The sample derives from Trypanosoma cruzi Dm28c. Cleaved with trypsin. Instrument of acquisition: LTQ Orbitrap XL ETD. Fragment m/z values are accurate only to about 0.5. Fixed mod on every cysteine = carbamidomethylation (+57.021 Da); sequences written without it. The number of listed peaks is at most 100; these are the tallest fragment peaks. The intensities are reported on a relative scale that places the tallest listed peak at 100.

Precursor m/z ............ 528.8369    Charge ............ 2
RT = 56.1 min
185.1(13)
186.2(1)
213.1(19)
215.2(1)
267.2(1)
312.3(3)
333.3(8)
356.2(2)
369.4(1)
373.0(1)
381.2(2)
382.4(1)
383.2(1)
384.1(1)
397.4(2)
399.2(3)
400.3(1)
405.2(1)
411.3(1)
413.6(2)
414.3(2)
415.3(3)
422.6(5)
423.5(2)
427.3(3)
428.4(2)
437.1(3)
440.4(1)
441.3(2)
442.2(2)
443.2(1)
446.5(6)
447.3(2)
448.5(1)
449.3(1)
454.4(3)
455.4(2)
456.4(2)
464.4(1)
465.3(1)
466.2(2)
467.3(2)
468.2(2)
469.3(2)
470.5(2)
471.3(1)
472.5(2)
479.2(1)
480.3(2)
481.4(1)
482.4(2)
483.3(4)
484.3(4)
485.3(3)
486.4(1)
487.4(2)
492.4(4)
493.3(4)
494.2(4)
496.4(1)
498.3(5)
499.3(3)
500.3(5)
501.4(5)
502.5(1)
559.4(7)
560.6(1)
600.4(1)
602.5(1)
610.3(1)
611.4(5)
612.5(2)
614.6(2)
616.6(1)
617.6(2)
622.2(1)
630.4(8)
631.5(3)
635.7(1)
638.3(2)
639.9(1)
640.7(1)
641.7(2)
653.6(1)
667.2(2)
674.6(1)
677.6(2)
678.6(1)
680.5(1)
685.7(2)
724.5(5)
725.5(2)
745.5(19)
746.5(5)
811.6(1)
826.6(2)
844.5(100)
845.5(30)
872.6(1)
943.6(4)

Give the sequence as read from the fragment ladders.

A precursor at m/z 528.8369 with charge 2+ means a neutral mass of 1055.659 Da.

y series read C-terminus first; origin at water plus a proton (19.018):
y 333.3: +314.3 = tentatively K/Q + W, order unknown
y 446.5: +113.2 = L/I
y 559.4: +112.9 = L/I
y 630.4: +71.0 = A
y 745.5: +115.1 = D
y 844.5: +99.0 = V
y 943.6: +99.1 = V
MH+ - last y ion: 113.1 = L/I

b ladder, starting at 1.007 for a proton, read from the N-terminus:
b2 213.1: +212.1 = tentatively D + P, or L/I + V, order unknown
b3 312.3: +99.2 = V
b4 427.3: +115.0 = D
b5 498.3: +71.0 = A
b6 611.4: +113.1 = L/I
b7 724.5: +113.1 = L/I
The whole peptide (MH+ - H2O) lies 314.2 above the last b ion, matching tentatively K/Q + W, order unknown

Together the steps give LVVDALL{314.3}, with each open stretch written as its mass. Mass does not tell L from I, so L stands for either.

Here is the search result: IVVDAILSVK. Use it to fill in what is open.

- SVK: calculated 314.195, observed 314.3
The whole peptide comes to 1055.659 Da, against 1055.659 measured.

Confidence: 0.99
Matched peaks:
- 185.1: a2
- 213.1: b2
- 312.3: b3
- 333.3: y3
- 399.2: a4
- 427.3: b4
- 446.5: y4
- 447.3: y4 isotope
- 498.3: b5
- 559.4: y5
- 560.6: y5 isotope
- 611.4: b6
- 612.5: b6 isotope
- 630.4: y6
- 631.5: y6 isotope
- 724.5: b7
- 725.5: b7 isotope
- 745.5: y7
- 746.5: y7 isotope
- 844.5: y8
- 845.5: y8 isotope
- 943.6: y9